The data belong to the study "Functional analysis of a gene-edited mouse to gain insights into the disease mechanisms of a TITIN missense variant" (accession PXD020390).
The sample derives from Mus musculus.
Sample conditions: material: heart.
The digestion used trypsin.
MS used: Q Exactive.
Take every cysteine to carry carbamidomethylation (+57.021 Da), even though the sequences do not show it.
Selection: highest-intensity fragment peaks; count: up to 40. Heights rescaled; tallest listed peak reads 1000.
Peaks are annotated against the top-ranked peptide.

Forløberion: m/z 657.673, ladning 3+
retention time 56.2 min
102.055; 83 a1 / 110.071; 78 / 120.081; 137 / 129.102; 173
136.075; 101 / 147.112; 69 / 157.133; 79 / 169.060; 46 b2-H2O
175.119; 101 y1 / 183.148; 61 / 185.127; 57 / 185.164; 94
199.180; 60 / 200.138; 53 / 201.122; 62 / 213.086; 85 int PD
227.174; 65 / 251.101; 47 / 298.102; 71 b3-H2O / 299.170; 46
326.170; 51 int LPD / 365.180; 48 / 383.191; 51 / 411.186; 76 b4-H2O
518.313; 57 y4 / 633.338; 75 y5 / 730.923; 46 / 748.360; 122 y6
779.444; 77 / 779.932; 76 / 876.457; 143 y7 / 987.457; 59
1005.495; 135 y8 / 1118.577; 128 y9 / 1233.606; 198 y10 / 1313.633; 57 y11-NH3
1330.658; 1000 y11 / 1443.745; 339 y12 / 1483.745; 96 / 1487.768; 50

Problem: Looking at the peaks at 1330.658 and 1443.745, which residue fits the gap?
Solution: The gap comes to 113.087. The residue that fits is leucine or isoleucine (L/I), residue mass 113.084.

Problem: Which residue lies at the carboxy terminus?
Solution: R = arginine.

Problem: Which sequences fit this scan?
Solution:
1. EGELVLPDLEKDDMIVR | firm, 99%

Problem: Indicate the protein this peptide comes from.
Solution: LIM domain only 7 (Lmo7, A0AAQ4VMW3), residues 504 to 520.